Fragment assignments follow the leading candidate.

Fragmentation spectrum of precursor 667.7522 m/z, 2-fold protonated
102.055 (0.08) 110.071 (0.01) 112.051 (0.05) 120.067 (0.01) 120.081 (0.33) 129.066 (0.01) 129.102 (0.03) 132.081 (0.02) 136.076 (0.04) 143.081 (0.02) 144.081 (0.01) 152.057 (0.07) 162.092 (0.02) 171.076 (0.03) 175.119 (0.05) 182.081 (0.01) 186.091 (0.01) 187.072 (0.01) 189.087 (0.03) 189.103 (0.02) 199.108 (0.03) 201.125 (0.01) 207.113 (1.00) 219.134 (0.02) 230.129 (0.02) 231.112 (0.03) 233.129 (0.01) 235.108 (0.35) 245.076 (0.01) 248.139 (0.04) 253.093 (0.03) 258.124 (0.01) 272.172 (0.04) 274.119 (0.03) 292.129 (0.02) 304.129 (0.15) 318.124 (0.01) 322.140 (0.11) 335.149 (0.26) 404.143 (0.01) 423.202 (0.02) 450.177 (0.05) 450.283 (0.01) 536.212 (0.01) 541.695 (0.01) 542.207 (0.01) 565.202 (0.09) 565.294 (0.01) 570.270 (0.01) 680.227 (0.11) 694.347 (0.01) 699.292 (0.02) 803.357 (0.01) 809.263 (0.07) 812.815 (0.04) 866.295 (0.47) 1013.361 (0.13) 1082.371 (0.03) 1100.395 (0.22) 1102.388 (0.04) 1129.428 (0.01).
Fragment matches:
175.119  y1
335.149  y2
450.177  y3
565.202  y4
680.227  y5
866.295  y7
1013.361  y8
1100.395  y9
235.108  b2
322.140  b3
318.124  y2-NH3
541.695  y9-H2O^2
304.129  b3-H2O
207.113  a2
187.072  internal GE
245.076  internal ED
274.119  internal SFG-H2O
292.129  internal SFG
102.055  E immonium
120.081  F immonium
Top hit: SFSFGEDDDC[Carbamidomethyl]R
Conf.: confident
Elemental formula: C54H75N15O23S
Calculated mass: 1333.4881 Da
Intensity explained: 78%
Cleavages seen: 8 of 10
Protein match: Sperm-associated antigen 7 (SPAG7, O75391)
Residues: 92-102

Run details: Sample: Homo sapiens. Peptides were fragmented with HCD.